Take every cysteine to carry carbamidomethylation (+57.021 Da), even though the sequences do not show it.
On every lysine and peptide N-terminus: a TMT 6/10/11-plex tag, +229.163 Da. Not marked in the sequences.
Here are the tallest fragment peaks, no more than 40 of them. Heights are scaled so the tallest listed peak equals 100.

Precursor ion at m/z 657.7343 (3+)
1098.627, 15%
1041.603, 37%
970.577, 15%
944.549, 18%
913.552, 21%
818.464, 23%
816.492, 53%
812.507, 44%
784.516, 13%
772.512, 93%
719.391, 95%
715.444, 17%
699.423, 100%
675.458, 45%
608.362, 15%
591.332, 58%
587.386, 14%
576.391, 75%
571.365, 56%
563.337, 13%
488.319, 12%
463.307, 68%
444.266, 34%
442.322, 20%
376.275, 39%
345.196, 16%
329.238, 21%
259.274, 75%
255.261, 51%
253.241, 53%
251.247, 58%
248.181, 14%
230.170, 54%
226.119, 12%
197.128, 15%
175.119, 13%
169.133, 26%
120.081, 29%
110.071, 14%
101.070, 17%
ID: VLEQLTGQTPVLSK
Match confidence: almost certain
Elemental formula: C83[13C]8H157N19[15N]2O26; Calculated mass: 1970.1818 Da; Bond coverage: 13 of 13; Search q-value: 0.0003; Protein match: Large subunit ribosomal protein L11e (MGAL_10B041348, A0A8B6DFD0); Species: Mytilus galloprovincialis; Residues whose order the peaks leave open: none
Assignments:
1098.627, 15% "b_8"
1041.603, 37% "y_8-NH3"
970.577, 15% "b_7"
944.549, 18% "none"
913.552, 21% "b_6"
818.464, 23% "none"
816.492, 53% "none"
812.507, 44% "b_5"
784.516, 13% "a_5"
772.512, 93% "y_5"
719.391, 95% "none"
715.444, 17% "none"
699.423, 100% "b_4"
675.458, 45% "y_4"
608.362, 15% "none"
591.332, 58% "none"
587.386, 14% "none"
576.391, 75% "y_3"
571.365, 56% "b_3"
563.337, 13% "none"
488.319, 12% "none"
463.307, 68% "y_2"
444.266, 34% "none"
442.322, 20% "b_2"
376.275, 39% "y_1"
345.196, 16% "none"
329.238, 21% "b_1"
259.274, 75% "none"
255.261, 51% "none"
253.241, 53% "none"
251.247, 58% "none"
248.181, 14% "none"
230.170, 54% "whole tag"
226.119, 12% "none"
197.128, 15% "internal PV"
175.119, 13% "none"
169.133, 26% "internal PV-CO"
120.081, 29% "none"
110.071, 14% "none"
101.070, 17% "immonium Q"

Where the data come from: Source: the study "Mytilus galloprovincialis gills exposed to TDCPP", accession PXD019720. The origin of the sample is Mytilus galloprovincialis. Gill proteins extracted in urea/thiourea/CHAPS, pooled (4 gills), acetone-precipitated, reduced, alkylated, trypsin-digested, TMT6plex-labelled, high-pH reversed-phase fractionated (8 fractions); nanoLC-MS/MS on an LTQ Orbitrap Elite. Experimental condition: run type: fraction series; material: gills; mixed conditions: control, solvent control (acetone) and TDCPP 10 µg/L at 7 and 28 days; extract: high pH reversed-phase peptide fraction; fraction: fraction 6. The sample was digested using trypsin. MS used: LTQ Orbitrap Elite.